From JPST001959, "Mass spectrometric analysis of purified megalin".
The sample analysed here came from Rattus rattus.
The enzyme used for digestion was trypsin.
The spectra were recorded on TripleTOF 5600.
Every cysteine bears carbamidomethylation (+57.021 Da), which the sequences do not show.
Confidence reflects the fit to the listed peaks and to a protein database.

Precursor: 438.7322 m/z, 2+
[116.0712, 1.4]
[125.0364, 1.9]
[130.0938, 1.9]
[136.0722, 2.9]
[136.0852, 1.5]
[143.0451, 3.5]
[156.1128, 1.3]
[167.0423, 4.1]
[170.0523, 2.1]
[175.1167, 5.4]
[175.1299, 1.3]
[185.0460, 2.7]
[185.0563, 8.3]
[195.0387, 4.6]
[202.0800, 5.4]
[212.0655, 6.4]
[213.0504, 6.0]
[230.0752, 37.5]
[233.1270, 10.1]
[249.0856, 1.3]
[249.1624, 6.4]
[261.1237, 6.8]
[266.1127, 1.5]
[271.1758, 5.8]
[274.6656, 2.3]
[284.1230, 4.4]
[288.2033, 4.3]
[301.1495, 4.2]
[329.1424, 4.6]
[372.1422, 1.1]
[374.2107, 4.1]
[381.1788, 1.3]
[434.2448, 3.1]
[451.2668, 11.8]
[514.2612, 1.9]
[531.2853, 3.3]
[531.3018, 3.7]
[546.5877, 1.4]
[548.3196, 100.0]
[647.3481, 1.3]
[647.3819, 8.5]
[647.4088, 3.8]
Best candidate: DNVPYLR
Reliability: secure
Formula: C39H61N11O12; Monoisotopic mass: 875.4501 Da; Share of listed intensity explained: 76%; Cleavages seen: 5 of 6; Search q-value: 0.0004; Precursor neutral mass: 875.450 Da
Fragment ions: 175.1167 y1, 202.0800 a2, 212.0655 b2-H2O, 213.0504 b2-NH3, 230.0752 b2, 233.1270 PY-CO internal, 261.1237 PY internal, 271.1758 y2-NH3, 274.6656 y4^2, 288.2033 y2, 301.1495 a3, 329.1424 b3, 434.2448 y3-NH3, 451.2668 y3, 531.2853 y4-NH3, 548.3196 y4, 647.3819 y5